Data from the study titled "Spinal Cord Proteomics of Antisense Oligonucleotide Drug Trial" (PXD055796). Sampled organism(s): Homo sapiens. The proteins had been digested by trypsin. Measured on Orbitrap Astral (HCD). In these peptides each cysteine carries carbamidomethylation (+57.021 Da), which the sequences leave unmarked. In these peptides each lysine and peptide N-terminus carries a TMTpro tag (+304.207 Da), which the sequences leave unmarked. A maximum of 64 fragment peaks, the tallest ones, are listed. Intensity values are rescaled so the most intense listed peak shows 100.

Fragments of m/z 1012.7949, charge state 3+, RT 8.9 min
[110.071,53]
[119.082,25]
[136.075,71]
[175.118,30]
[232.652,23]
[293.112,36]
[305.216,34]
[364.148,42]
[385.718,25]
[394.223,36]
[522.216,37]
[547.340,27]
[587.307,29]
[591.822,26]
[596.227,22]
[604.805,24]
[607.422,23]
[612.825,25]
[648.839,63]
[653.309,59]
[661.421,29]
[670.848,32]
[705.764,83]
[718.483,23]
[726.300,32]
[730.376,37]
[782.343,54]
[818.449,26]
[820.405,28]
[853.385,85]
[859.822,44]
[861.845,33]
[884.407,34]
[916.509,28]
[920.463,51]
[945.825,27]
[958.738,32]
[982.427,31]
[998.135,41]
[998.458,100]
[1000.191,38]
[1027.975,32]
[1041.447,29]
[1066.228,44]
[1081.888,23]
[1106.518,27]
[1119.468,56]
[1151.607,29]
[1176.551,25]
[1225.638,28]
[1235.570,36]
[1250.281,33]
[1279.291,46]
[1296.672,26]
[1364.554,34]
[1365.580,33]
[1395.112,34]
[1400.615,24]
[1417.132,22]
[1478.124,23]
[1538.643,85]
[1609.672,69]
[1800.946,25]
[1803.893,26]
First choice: EIRTQ[+0.9840]YEAMASSNMHEAEEWYR, likely; or EIR[+0.9840]TQYEAMASSNMHEAEEWYR, long shot
Positional isomers that this scan does not fully resolve.
Protein: Glial fibrillary acidic protein (GFAP, P14136)
Protein positions: 237-258
Observed mass: 3035.363 Da
Identified fragments (first sequence):
- 110.071: immonium H
- 136.075: immonium Y
- 175.118: y1
- 305.216: whole tag
- 364.148: int YEA
- 547.340: b2
- 604.805: b7-NH3 2+
- 648.839: b8 2+
- 653.309: y4
- 726.300: y11 2+
- 782.343: y5
- 853.385: y6
- 861.845: y14-H2O 2+
- 916.509: b5-NH3
- 982.427: y7
- 1027.975: b15 2+
- 1119.468: y8
- 1225.638: b7
- 1296.672: b8
- 1364.554: y10
- 1538.643: y12
- 1609.672: y13